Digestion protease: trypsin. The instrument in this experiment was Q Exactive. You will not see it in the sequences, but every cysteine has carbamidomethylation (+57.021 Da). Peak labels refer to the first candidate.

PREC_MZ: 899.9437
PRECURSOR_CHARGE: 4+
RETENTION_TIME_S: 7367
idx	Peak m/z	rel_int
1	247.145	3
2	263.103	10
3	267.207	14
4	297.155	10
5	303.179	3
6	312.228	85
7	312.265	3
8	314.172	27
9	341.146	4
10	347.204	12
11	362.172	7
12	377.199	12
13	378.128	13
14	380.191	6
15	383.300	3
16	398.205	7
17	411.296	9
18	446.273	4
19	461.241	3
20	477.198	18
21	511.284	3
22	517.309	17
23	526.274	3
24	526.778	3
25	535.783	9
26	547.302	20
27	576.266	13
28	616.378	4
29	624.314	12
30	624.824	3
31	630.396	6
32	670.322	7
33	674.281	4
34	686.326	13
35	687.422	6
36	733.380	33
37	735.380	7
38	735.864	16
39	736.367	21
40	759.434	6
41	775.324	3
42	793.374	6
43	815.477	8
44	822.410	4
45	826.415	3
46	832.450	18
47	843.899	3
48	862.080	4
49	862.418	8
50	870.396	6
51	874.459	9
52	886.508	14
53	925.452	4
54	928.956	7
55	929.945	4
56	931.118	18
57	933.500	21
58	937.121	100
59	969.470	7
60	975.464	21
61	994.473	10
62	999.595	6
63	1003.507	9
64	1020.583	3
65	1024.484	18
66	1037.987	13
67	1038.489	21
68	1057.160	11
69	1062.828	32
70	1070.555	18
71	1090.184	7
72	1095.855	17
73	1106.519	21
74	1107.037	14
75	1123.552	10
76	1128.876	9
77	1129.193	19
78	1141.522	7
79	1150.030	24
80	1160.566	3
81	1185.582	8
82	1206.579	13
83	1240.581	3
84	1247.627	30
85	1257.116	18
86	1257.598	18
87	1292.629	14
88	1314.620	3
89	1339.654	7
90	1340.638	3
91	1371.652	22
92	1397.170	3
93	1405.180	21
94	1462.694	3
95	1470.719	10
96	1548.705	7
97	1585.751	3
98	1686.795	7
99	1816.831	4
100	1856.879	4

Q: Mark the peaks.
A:
377.199	y3 +MAR
547.302	y5 +GI
733.380	y6 +W
832.450	y7 +V
933.500	y8 +T
1070.555	y9 +H
535.783	y9++
1185.582	y10 +D
1314.620	y11 +E
1371.652	y12 +G
686.326	y12++
1470.719	y13 +V
735.864	y13++
1585.751	y14 +D
793.374	y14++
1686.795	y15 +T
843.899	y15++
1856.879	y17 +GL
928.956	y17++
994.473	y18++ +M
1037.987	y19++ +S
1106.519	y20++ +H
1150.030	y21++ +S
1257.116	y23++ +TL
1292.629	y24++ +A
862.080	y24+++
1405.180	y26++ +PQ
937.121	y26+++
1462.694	y27++ +D
975.464	y27+++
1024.484	y28+++ +F
1062.828	y29+++ +D
1095.855	y30+++ +V
1128.876	y31+++ +V
312.228	b3 +VLV
411.296	b4 +V
1206.579	b23++
526.778	y9-H2O++
1141.522	y21-NH3++
862.418	b16-NH3++
383.300	a4
263.103	internal DF
297.155	internal PQA
314.172	internal VVD
341.146	internal DPQ
362.172	internal VDF
378.128	internal DFD
398.205	internal PQAT
461.241	internal VVDF
477.198	internal VDFD
736.367	y13++ isotope
1038.489	y19++ isotope

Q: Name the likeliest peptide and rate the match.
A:
  VLVVDFDPQATLSHSMGLTDVGEDHTVWGIMAR: confident, 99%

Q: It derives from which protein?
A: Cobyrinic acid a,c-diamide synthase (Pden_2913, A1B653), residues 139 to 171.

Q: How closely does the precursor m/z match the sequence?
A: Against the calculated m/z of 899.9433, the error is +0.5 ppm.

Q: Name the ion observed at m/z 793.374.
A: The annotation at m/z 793.374 is y14++, which stands for the last 14 residues (DVGEDHTVWGIMAR), charge 2+.